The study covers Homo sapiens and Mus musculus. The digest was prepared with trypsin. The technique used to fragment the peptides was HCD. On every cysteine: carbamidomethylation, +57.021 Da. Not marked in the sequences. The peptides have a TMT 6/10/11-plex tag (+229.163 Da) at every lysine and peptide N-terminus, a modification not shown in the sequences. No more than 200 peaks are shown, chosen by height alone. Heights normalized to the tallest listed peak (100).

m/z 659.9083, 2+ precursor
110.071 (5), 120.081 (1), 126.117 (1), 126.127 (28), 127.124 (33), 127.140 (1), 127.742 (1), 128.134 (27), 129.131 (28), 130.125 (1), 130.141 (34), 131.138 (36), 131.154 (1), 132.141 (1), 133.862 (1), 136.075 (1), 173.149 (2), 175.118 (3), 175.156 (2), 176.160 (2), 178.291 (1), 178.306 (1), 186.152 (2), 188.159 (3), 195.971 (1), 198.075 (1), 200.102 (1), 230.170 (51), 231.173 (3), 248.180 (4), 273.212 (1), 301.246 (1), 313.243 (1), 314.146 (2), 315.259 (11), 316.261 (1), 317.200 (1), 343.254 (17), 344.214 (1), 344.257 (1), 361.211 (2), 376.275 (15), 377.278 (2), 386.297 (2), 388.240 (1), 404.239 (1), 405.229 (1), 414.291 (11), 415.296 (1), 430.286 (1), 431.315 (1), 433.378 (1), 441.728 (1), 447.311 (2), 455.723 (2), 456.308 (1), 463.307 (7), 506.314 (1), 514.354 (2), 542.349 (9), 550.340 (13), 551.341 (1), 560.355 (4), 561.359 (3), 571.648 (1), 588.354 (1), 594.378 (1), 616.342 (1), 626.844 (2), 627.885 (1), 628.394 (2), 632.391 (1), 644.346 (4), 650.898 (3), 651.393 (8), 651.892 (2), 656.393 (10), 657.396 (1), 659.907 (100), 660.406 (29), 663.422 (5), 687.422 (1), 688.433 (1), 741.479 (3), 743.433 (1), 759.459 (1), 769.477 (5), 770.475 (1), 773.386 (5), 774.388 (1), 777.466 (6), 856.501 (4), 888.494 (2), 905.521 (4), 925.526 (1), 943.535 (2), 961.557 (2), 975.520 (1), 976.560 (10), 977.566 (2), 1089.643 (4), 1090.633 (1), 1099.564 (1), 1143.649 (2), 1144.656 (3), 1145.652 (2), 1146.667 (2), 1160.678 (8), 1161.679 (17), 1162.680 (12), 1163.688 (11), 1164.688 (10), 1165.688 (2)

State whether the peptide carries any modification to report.
Negative.

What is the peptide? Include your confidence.
- LAQNLSSK, 99%

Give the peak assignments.
126.12 is tag reporter | 126.13 is tag reporter | 127.12 is tag reporter | 127.14 is tag reporter | 128.13 is tag reporter | 129.13 is tag reporter | 130.14 is tag reporter | 131.14 is tag reporter | 132.14 is tag reporter isotope | 200.10 is int AQ | 230.17 is tag ion | 231.17 is tag ion isotope | 314.15 is int AQN | 315.26 is a1+ | 316.26 is a1+ isotope | 343.25 is b1+ | 344.26 is b1+ isotope | 376.28 is y1+ | 377.28 is y1+ isotope | 386.30 is a2+ | 414.29 is b2+ | 415.30 is b2+ isotope | 463.31 is y2+ | 514.35 is a3+ | 542.35 is b3+ | 550.34 is y3+ | 551.34 is y3+ isotope | 628.39 is a4+ | 650.90 is prec-H2O++ | 651.39 is prec-NH3++ | 651.89 is prec-NH3++ isotope | 656.39 is b4+ | 657.40 is b4+ isotope | 659.91 is prec++ | 660.41 is prec++ isotope | 663.42 is y4+ | 741.48 is a5+ | 759.46 is y5-H2O+ | 769.48 is b5+ | 770.48 is b5+ isotope | 777.47 is y5+ | 856.50 is b6+ | 888.49 is y6-NH3+ | 905.52 is y6+ | 925.53 is b7-H2O+ | 943.54 is b7+ | 976.56 is y7+ | 977.57 is y7+ isotope

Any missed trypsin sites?
None were missed.

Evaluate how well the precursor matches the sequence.
Calculation gives m/z 659.9084, hence an error of -0.1 ppm.